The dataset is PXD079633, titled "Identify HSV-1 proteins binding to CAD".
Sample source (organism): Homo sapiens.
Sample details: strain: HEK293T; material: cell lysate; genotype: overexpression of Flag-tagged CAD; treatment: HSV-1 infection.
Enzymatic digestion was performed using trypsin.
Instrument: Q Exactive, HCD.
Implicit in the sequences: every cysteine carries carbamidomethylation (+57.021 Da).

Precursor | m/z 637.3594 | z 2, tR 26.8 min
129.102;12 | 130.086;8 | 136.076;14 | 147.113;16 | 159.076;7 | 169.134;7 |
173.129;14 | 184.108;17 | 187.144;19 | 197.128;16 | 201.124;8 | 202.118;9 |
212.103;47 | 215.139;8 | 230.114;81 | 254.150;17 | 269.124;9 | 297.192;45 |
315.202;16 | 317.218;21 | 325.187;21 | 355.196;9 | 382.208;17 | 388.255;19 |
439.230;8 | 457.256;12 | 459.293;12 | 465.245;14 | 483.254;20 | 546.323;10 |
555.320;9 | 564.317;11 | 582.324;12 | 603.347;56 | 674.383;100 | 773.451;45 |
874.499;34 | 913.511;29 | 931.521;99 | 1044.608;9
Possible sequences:
#1 AGTLGTVAGSAAGLK (prob. 0.99)
Mods: none
Elemental formula: C54H96N16O19
Cleavages seen: 11 of 14
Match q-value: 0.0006
Protein match: Multifunctional protein CAD (CAD, P27708)
Taxon: Homo sapiens
Neutral mass: 1272.704 Da
Peptide ends: one end was not made by the enzyme
Residues whose order the peaks leave open: A1-T3, G13-L14
Peak assignments: 147.113 (y1+); 317.218 (y3+); 388.255 (y4+); 459.293 (y5+); 546.323 (y6+); 603.347 (y7+); 674.383 (y8+); 773.451 (y9+); 874.499 (y10+); 931.521 (y11+); 1044.608 (y12+); 230.114 (b3+); 129.102 (y1-H2O+); 130.086 (y1-NH3+); 913.511 (y11-H2O+); 457.256 (y11-H2O++); 212.103 (b3-H2O+); 325.187 (b4-H2O+); 382.208 (b5-H2O+); 483.254 (b6-H2O+); 582.324 (b7-H2O+); 202.118 (a3+); 159.076 (GT internal); 173.129 (TV-CO internal); 187.144 (TL-CO internal); 197.128 (TL-H2O internal); 201.124 (TV internal); 215.139 (TL internal)